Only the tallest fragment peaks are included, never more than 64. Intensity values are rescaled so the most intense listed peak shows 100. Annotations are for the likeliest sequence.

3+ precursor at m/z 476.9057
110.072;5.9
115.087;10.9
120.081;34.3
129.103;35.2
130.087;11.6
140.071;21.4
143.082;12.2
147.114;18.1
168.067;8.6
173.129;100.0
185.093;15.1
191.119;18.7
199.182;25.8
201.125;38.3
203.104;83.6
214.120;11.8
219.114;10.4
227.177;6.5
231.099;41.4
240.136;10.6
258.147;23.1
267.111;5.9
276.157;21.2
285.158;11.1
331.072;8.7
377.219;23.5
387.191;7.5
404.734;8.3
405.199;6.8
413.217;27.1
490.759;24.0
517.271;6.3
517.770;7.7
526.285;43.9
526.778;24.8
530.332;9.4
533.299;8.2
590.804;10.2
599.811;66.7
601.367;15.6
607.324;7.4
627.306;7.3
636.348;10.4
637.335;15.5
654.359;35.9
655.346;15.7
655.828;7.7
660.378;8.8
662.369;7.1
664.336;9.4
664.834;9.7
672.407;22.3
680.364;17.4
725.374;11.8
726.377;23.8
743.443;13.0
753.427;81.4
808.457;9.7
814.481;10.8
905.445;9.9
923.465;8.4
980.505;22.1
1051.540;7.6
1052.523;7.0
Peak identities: 147.114 = y1; 276.157 = y2; 405.199 = y3; 203.104 = y3^2; 533.299 = y4; 680.364 = y5; 808.457 = y6; 404.734 = y6^2; 980.505 = y8; 490.759 = y8^2; 1051.540 = y9; 599.811 = y10^2; 664.336 = y11^2; 231.099 = b2; 129.103 = y1-18; 130.087 = y1-17; 258.147 = y2-18; 387.191 = y3-18; 517.271 = y9-18^2; 517.770 = y9-17^2; 590.804 = y10-18^2; 120.081 = imm. F; 664.834 = y11^2+i
Suggested sequence: TEFAGDKFKEEK
Confidence in the match: secure
Other contenders: n/a
Modifications: none
Theoretical neutral mass: 1427.6933 Da
Backbone bonds with an ion: 10 of 11
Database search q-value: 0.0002
Protein: Mitochondrial import inner membrane translocase subunit TIM44 (TIMM44, O43615)
Protein positions: 211-222
Taxon: Homo sapiens

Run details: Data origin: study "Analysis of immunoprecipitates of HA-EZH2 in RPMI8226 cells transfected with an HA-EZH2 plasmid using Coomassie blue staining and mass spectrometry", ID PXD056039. The sample comes from Homo sapiens. Conditions of this sample: strain: RPMI8226; material: myeloma cell line immunoprecipitate; genotype: transfected with HA-EZH2 plasmid; treatment: anti-HA immunoprecipitation (bait HA-EZH2); extract: anti-HA immunoprecipitate, SDS-PAGE gel band, trypsin digest. Digestion protease: trypsin. For these measurements the instrument was LTQ Orbitrap and fragmentation was done by HCD.